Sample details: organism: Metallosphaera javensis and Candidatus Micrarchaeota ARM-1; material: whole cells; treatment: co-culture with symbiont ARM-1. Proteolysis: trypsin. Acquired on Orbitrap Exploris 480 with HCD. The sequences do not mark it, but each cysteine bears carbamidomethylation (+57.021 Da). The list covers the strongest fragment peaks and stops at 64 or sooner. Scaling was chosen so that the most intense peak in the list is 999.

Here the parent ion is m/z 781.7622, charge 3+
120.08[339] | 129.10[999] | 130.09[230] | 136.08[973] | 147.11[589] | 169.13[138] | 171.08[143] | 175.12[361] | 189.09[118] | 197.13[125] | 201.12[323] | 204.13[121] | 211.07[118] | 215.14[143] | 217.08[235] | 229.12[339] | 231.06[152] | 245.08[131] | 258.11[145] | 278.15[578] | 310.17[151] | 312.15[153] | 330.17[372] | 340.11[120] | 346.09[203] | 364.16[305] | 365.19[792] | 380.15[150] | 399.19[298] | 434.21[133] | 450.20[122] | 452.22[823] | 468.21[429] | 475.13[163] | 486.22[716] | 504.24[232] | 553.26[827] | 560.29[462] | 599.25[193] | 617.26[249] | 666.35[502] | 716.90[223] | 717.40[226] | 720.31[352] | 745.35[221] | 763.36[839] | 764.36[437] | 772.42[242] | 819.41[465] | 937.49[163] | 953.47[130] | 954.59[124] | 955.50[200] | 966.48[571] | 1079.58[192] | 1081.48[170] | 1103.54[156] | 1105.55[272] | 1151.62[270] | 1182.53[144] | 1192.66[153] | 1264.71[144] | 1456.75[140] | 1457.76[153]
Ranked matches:
* IGANHLFTTPVLIFGTEEQKK (good, 90%)
Chemical formula: C108H171N27O31
Monoisotopic mass: 2342.2634 Da
Intensity explained: 22%
Backbone bonds with an ion: 6 of 20
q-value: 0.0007
Residues whose order the peaks leave open: I1-T9, P10-V11, G15-K20
Peaks accounted for:
120.08[339] immonium F | 129.10[999] y1-H2O | 130.09[230] y1-NH3 | 136.08[973] unassigned | 147.11[589] y1 | 169.13[138] unassigned | 171.08[143] unassigned | 175.12[361] unassigned | 189.09[118] unassigned | 197.13[125] unassigned | 201.12[323] unassigned | 204.13[121] unassigned | 211.07[118] unassigned | 215.14[143] unassigned | 217.08[235] unassigned | 229.12[339] unassigned | 231.06[152] unassigned | 245.08[131] unassigned | 258.11[145] unassigned | 278.15[578] unassigned | 310.17[151] unassigned | 312.15[153] unassigned | 330.17[372] unassigned | 340.11[120] unassigned | 346.09[203] unassigned | 364.16[305] unassigned | 365.19[792] unassigned | 380.15[150] unassigned | 399.19[298] unassigned | 434.21[133] unassigned | 450.20[122] unassigned | 452.22[823] unassigned | 468.21[429] unassigned | 475.13[163] unassigned | 486.22[716] unassigned | 504.24[232] unassigned | 553.26[827] unassigned | 560.29[462] unassigned | 599.25[193] unassigned | 617.26[249] unassigned | 666.35[502] unassigned | 716.90[223] unassigned | 717.40[226] unassigned | 720.31[352] unassigned | 745.35[221] unassigned | 763.36[839] unassigned | 764.36[437] unassigned | 772.42[242] unassigned | 819.41[465] y7 | 937.49[163] b9-H2O | 953.47[130] unassigned | 954.59[124] unassigned | 955.50[200] b9 | 966.48[571] y8 | 1079.58[192] y9 | 1081.48[170] unassigned | 1103.54[156] unassigned | 1105.55[272] unassigned | 1151.62[270] b11 | 1182.53[144] unassigned | 1192.66[153] y10 | 1264.71[144] b12 | 1456.75[140] unassigned | 1457.76[153] unassigned